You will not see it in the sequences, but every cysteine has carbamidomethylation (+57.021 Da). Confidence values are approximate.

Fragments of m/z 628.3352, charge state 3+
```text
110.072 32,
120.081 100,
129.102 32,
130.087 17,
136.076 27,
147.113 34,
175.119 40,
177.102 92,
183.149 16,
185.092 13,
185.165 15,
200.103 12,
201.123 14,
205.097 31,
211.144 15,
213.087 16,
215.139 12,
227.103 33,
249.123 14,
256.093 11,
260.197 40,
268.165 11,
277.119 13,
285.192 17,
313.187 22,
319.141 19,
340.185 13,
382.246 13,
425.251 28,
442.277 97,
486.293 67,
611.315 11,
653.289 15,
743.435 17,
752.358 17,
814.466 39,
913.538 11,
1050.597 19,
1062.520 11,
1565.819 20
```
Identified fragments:
147.113 → y1
260.197 → y2
486.293 → y4
743.435 → y7
814.466 → y8
913.538 → y9
1050.597 → y10
1565.819 → y15
205.097 → b2
129.102 → y1-H2O
130.087 → y1-NH3
177.102 → a2
201.123 → internal-TV
227.103 → internal-PE
340.185 → internal-PEI
110.072 → imm. H
120.081 → imm. F
Top candidate: GFIGSEIEHVAGTVPEIK, probability 99%
Theoretical neutral mass: 1881.9836 Da
Backbone bonds with an ion: 9 of 17
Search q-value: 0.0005
Neutral mass: 1881.984 Da
Order not shown by the fragments: G1-F2, G4-E8, G12-V14, P15-E16

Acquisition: Species listed for the study: Spodoptera frugiperda and Trichoplusia ni. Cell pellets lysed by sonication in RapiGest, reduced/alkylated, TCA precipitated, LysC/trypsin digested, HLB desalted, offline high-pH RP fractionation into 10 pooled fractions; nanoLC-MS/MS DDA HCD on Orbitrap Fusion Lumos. Sample conditions: strain: Sf21; material: cells; extract: tryptic peptides, high pH reversed-phase prefractionated; method: MaxQuant Andromeda peak list, HCD FTMS. Cleaved with trypsin. Where isotope peaks gave a fragment's charge, it was converted to its singly charged m/z.